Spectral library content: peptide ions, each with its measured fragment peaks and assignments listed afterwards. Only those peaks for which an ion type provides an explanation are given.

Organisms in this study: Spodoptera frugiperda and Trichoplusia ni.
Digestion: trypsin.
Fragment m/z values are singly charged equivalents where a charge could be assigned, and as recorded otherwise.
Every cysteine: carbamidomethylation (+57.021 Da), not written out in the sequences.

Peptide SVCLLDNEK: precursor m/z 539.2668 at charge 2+
- 159.113, 100 = a2
- 133.043, 30 = Imm-C(cam)
- 246.127, 29 = int CL-28
- 618.308, 28 = y5
- 505.224, 18 = y4
- 891.421, 17 = y7
- 390.199, 14 = y3
- 187.107, 14 = b2
- 274.121, 14 = int CL
- 731.392, 13 = y6
- 129.102, 11 = y1-18
- 147.113, 9 = y1
- 347.137, 7 = b3
- 258.144, 6 = y2-18
- 373.170, 5 = y3-17
- 387.205, 5 = int CLL
- 130.086, 4 = y1-17
- 874.396, 4 = y7-17
- 488.195, 4 = y4-17
- 343.162, 3 = int LDN
- 472.200, 3 = int LDNE
- 244.092, 3 = int NE
- 873.413, 3 = y7-18
- 230.077, 3 = int DN
- 502.233, 3 = int CLLD
- 359.118, 2 = int DNE
- 601.283, 2 = y5-17
- 169.097, 2 = b2-18
- 199.180, 2 = int LL-28
- 227.175, 1 = int LL
Conf.: confident